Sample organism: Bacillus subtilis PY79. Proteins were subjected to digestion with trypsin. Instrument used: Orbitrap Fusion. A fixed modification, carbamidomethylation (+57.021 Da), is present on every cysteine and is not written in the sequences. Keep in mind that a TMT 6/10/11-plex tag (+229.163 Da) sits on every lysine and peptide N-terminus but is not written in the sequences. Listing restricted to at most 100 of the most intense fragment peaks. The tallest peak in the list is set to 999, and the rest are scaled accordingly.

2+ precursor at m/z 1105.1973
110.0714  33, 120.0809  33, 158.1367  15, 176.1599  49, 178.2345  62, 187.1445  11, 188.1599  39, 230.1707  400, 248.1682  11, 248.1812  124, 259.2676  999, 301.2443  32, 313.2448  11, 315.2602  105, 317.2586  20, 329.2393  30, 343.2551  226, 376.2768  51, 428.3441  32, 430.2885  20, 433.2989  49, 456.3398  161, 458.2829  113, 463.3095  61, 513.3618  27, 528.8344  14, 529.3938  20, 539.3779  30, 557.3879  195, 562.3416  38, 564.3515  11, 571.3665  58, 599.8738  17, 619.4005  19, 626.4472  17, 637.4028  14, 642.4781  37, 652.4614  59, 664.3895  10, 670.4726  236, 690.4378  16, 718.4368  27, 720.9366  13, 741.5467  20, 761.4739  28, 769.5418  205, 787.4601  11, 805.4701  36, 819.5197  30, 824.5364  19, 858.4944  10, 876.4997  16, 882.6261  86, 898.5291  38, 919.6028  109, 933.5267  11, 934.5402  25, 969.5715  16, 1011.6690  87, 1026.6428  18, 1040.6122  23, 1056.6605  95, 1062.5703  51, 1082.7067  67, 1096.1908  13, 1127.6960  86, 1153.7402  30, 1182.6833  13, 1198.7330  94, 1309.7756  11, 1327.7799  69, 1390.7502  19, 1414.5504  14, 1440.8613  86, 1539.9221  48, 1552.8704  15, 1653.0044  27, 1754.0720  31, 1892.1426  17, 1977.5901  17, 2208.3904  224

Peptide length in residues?
Residues: 14.

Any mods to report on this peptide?
Nope.

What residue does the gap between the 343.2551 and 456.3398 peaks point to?
The spacing of 113.0847 matches leucine or isoleucine (L/I), whose residue mass is 113.0841.

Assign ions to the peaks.
y1 +K	376.2768
y2 +G	433.2989
y3 +E	562.3416
y4 +K	919.6028
y5 +H	1056.6605
y6 +A	1127.6960
y7 +A	1198.7330
y7²⁺	599.8738
y8 +E	1327.7799
y8²⁺	664.3895
y9 +I	1440.8613
y9²⁺	720.9366
y10 +V	1539.9221
y11 +L	1653.0044
y12 +T	1754.0720
b1 +L	343.2551
b2 +I	456.3398
b3 +T	557.3879
b4 +L	670.4726
b5 +V	769.5418
b6 +I	882.6261
b7 +E	1011.6690
b8 +A	1082.7067
b9 +A	1153.7402
b11²⁺ +HK	824.5364
y8-H2O	1309.7756
b3-H2O	539.3779
b4-H2O	652.4614
a1	315.2602
a2	428.3441
a3	529.3938
a4	642.4781
a5	741.5467
precursor-H2O²⁺	1096.1908
int(AAHK)	637.4028
immonium H	110.0714
whole tag	230.1707

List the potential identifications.
1. LITLVIEAAHKEGK [very high]